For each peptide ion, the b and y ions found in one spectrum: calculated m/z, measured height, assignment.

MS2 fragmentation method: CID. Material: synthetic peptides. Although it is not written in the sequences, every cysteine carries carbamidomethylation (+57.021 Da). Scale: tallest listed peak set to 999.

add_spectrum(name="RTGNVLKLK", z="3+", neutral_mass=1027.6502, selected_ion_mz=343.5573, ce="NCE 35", mz=[129.582,147.113,194.650,215.114,251.192,258.156,260.197,264.648,300.726,315.178,321.190,357.747,385.238,386.258,388.292,429.220,436.782,441.780,501.376,528.289,600.444,641.373], y=[350,170,20,30,210,40,210,40,180,140,60,30,40,20,410,999,30,390,629,509,50,90], assignment=["b2^2+","y1","y3^2+","b4^2+","y4^2+","b2","y2","b5^2+","y5^2+","b3","b6^2+","y6^2+","b7^2+","y7^2+","y3","b4","y8^2+","b8^2+","y4","b5","y5","b6"])

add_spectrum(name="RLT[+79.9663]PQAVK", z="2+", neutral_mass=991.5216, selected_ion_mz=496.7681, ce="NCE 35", mz=[147.113,223.142,246.181,270.192,271.668,317.218,338.663,362.175,374.181,418.717,423.715,445.277,451.206,542.330,548.259,676.318,723.344,747.355,836.428,846.423], y=[80,20,70,200,30,70,40,10,70,40,60,30,160,999,10,80,30,120,30,290], assignment=["y1","y4^2+","y2","b2","y5^2+","y3","b5^2+","y6^2+","b6^2+","y7^2+","b7^2+","y4","b3","y5","b4","b5","y6","b6","y7","b7"])

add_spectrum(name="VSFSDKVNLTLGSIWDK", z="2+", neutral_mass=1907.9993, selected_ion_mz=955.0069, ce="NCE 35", mz=[421.208,448.219,460.248,536.235,561.303,631.343,648.335,664.330,674.859,687.393,705.357,731.401,744.906,763.398,788.422,818.441,824.441,861.957,877.441,881.954,905.473,919.488,990.525,1032.572,1091.573,1146.615,1204.657,1245.684,1261.679,1348.711,1373.779,1461.795,1488.806,1575.838,1647.874,1762.901], y=[30,330,30,110,120,10,130,180,20,230,549,20,280,450,110,370,60,390,150,60,270,689,290,260,150,999,240,679,70,100,260,170,90,60,60,120], assignment=["b4","y3","y8^2+","b5","y4","b12^2+","y5","b6","b13^2+","y12^2+","y6","b14^2+","y13^2+","b7","y14^2+","y7","b15^2+","y15^2+","b8","b16^2+","y16^2+","y8","b9","y9","b10","y10","b11","y11","b12","b13","y12","b14","y13","y14","b15","b16"])

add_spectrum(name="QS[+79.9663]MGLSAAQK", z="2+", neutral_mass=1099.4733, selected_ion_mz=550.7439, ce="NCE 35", mz=[252.642,275.171,296.064,337.695,346.208,403.215,417.246,427.105,484.126,486.715,504.278,597.210,617.362,674.383,805.424,826.316,954.375,972.422], y=[10,70,30,10,230,60,320,20,270,40,999,40,130,230,80,10,20,20], assignment=["y5^2+","y2","b2","y7^2+","y3","y8^2+","y4","b3","b4","y9^2+","y5","b5","y6","y7","y8","b8","b9","y9"])

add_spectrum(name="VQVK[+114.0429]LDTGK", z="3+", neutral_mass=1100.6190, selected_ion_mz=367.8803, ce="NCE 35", mz=[147.113,204.134,228.134,267.150,285.174,305.182,327.203,341.716,388.219,399.229,420.209,437.753,449.753,501.783,533.293,569.341,682.425], y=[10,30,480,50,539,260,460,240,380,200,430,999,20,80,380,50,10], assignment=["y1","y2","b2","y5^2+","b4^2+","y3","b3","b5^2+","y6^2+","b6^2+","y4","y7^2+","b7^2+","y8^2+","y5","b4","b5"])

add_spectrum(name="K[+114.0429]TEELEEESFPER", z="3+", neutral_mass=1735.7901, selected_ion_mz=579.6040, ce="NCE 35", mz=[175.119,201.111,274.645,304.162,318.161,344.193,358.185,382.682,401.214,422.706,447.204,473.235,487.227,511.725,548.283,551.749,568.267,595.265,602.278,635.315,668.799,697.310,715.362,717.325,747.833,764.357,781.846,844.405,893.400,973.447,1102.490,1189.522,1336.590], y=[20,30,30,30,20,30,10,50,999,70,100,50,140,40,430,639,70,420,70,460,549,20,130,30,20,140,40,230,50,80,20,20,10], assignment=["y1","y3^2+","y4^2+","y2","y5^2+","b2","b5^2+","y6^2+","y3","b6^2+","y7^2+","b3","b7^2+","y8^2+","y4","b8^2+","y9^2+","b9^2+","b4","y5","b10^2+","y11^2+","b5","b11^2+","y12^2+","y6","b12^2+","b6","y7","b7","b8","b9","b10"])

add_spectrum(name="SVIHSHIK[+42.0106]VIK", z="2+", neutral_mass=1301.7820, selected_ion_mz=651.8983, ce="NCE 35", mz=[187.108,260.197,300.192,359.265,387.716,390.261,433.777,437.251,472.769,502.306,522.303,524.283,529.371,558.848,578.846,608.382,642.455,661.342,774.426,779.514,866.546,944.531,1003.605,1043.600,1116.689,1156.684], y=[10,90,40,80,10,10,40,220,450,819,649,150,230,789,160,90,999,40,130,410,889,190,360,300,60,250], assignment=["b2","y2","b3","y3","b7^2+","y6^2+","y7^2+","b4","b8^2+","y8^2+","b9^2+","b5","y4","y9^2+","b10^2+","y10^2+","y5","b6","b7","y6","y7","b8","y8","b9","y9","b10"])

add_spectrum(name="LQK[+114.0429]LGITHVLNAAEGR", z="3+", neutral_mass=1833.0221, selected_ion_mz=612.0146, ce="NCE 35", mz=[232.140,242.150,242.648,361.183,415.230,432.220,484.288,503.257,534.283,552.830,590.825,597.372,617.300,619.336,654.393,666.393,675.878,701.912,730.384,737.430,767.477,796.947,801.952,829.453,830.462,860.976,868.525,966.512,1005.584,1067.559,1237.665], y=[100,140,40,40,20,110,340,280,160,340,110,160,130,90,30,90,450,80,549,40,60,999,90,230,70,70,40,40,10,20,20], assignment=["y2","b2","b3^2+","y3","y8^2+","y4","b3","y5","y10^2+","b9^2+","y11^2+","b4","y6","y12^2+","b5","b11^2+","y13^2+","b12^2+","y7","b13^2+","b6","y14^2+","b14^2+","y8","b15^2+","y15^2+","b7","y9","b8","y10","y12"])

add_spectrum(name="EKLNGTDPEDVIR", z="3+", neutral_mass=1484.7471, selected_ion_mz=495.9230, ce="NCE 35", mz=[175.119,251.653,271.650,288.203,364.701,371.229,379.688,387.271,422.214,472.738,485.272,501.249,502.298,550.249,558.270,599.783,614.812,631.341,643.341,656.325,728.394,758.368,843.421], y=[70,20,10,90,999,130,40,80,130,20,10,20,210,30,40,10,30,50,20,20,200,250,50], assignment=["y1","y4^2+","b5^2+","y2","y6^2+","b3","b7^2+","y3","y7^2+","y8^2+","b4","y9^2+","y4","b10^2+","y10^2+","b11^2+","y11^2+","y5","b6","b12^2+","y6","b7","y7"])

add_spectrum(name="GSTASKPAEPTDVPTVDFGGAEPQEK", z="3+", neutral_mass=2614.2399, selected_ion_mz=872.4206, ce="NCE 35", mz=[404.214,501.267,514.256,532.273,571.770,621.304,630.309,669.830,687.830,700.362,701.346,720.354,737.365,758.368,769.888,794.878,815.389,827.402,829.405,845.402,893.928,900.936,926.458,929.447,957.958,962.458,993.476,993.968,1027.505,1042.495,1057.997,1077.485,1106.524,1142.532,1150.058,1170.553,1176.553,1235.074,1236.100,1241.601,1277.601,1374.654], y=[20,320,20,50,70,170,110,20,999,10,60,20,60,120,90,10,200,120,140,10,100,60,10,90,50,90,60,80,20,60,579,210,20,70,20,50,40,80,30,460,30,380], assignment=["y3","y4","b11^2+","b6","b12^2+","b13^2+","y5","b14^2+","y13^2+","b8","y6","b15^2+","y14^2+","y7","b16^2+","y15^2+","y8","b17^2+","b9","y16^2+","y17^2+","b18^2+","b10","b19^2+","b20^2+","y9","b21^2+","y19^2+","b11","y20^2+","b22^2+","y10","b23^2+","b12","y22^2+","b24^2+","y11","b25^2+","y24^2+","b13","y12","y13"])

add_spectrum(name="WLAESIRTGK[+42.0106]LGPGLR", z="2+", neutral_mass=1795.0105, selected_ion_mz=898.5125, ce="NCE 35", mz=[288.203,300.171,345.224,371.208,442.277,470.782,499.299,500.250,507.772,548.833,587.282,592.825,605.375,612.383,648.891,649.367,677.878,700.366,713.412,726.404,748.931,754.915,782.488,805.473,811.457,839.510,856.468,940.557,957.515,1014.537,1096.659,1184.642,1209.743,1296.775,1297.726,1354.748,1508.822,1609.938,1621.906], y=[50,80,30,50,170,40,330,80,20,50,70,30,90,260,999,280,20,60,80,30,90,70,100,60,70,450,390,739,80,80,20,230,50,40,490,430,60,10,300], assignment=["y2","b2","y3","b3","y4","y9^2+","y5","b4","b9^2+","y10^2+","b5","b10^2+","y11^2+","y6","y12^2+","b11^2+","b12^2+","b6","y13^2+","b13^2+","y14^2+","b14^2+","y7","y15^2+","b15^2+","y8","b7","y9","b8","b9","y10","b10","y11","y12","b11","b12","b14","y15","b15"])